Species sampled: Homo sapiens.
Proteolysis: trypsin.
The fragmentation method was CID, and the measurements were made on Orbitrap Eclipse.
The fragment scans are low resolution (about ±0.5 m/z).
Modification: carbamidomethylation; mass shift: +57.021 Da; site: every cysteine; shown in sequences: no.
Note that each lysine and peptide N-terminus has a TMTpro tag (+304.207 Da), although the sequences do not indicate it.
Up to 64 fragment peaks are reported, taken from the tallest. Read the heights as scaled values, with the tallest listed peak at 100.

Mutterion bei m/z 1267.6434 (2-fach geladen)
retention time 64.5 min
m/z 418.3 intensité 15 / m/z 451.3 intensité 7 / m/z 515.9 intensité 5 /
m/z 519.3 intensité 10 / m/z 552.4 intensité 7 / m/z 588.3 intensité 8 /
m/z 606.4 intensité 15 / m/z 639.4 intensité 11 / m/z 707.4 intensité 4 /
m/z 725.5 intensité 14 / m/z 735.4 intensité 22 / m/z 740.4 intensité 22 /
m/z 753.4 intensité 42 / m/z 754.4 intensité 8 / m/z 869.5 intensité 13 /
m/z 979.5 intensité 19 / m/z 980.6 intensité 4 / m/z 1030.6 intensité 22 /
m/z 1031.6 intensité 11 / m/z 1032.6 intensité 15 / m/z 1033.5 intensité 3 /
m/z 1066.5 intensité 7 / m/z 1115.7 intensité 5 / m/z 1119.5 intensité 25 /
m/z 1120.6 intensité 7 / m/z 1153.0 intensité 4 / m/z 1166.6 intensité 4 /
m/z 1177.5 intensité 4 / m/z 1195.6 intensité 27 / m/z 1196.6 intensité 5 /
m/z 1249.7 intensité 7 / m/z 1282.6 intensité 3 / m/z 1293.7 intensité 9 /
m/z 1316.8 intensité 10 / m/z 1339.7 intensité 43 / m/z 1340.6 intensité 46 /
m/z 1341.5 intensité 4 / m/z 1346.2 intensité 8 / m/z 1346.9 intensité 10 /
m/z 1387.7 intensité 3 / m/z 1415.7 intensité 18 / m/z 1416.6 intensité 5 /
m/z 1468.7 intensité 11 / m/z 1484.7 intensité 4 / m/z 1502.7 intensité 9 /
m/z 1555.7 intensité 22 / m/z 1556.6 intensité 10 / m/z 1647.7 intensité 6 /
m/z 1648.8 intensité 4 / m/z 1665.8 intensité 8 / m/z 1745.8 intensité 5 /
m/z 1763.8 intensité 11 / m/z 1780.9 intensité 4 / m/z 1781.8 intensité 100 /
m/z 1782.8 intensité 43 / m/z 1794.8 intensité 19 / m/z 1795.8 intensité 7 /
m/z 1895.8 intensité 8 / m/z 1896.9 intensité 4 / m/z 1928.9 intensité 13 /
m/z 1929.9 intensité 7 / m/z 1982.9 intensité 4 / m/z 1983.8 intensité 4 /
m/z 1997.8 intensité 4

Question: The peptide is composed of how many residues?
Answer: 17 residues.

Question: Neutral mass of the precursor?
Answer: The neutral mass is 2533.272 Da, from (m/z − 1.00728) × 2.

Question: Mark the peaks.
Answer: 451.3 [y1 +K], 552.4 [y2 +T], 639.4 [y3 +S], 740.4 [y4 +T], 869.5 [y5 +E], 1032.6 [y6 +Y], 1119.5 [y7 +S], 1282.6 [y8 +Y], 1339.7 [y9 +G], 1468.7 [y10 +E], 1555.7 [y11 +S], 1781.8 [y13 +PE], 1928.9 [y14 +F], 418.3 [b1 +I], 519.3 [b2 +T], 606.4 [b3 +S], 753.4 [b4 +F], 979.5 [b6 +PE], 1066.5 [b7 +S], 1195.6 [b8 +E], 1415.7 [b10 +GY], 1502.7 [b11 +S], 1665.8 [b12 +Y], 1794.8 [b13 +E], 1895.8 [b14 +T], 1982.9 [b15 +S], 1763.8 [y13-H2O], 1997.8 [y15-H2O], 588.3 [b3-H2O], 735.4 [b4-H2O], 1177.5 [b8-H2O], 1484.7 [b11-H2O], 1647.7 [b12-H2O], 725.5 [a4], 1387.7 [a10], 754.4 [b4 M+1], 980.6 [b6 M+1], 1033.5 [y6 M+1], 1120.6 [y7 M+1], 1196.6 [b8 M+1], 1416.6 [b10 M+1], 1556.6 [y11 M+1], 1648.8 [b12-H2O M+1], 1782.8 [y13 M+1], 1795.8 [b13 M+1], 1896.9 [b14 M+1], 1929.9 [y14 M+1], 1983.8 [b15 M+1]

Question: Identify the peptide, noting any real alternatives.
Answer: ITSFPESEGYSYETSTK (99%)

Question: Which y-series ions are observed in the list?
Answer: y1, y2, y3, y4, y5, y6, y7, y8, y9, y10, y11, y13 and y14.

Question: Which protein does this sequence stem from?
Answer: Microtubule-associated protein 1B (MAP1B, P46821), residues 2014 to 2030.

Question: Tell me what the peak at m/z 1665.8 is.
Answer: m/z 1665.8 is b12: the first 12 residues (ITSFPESEGYSY), charge 1+.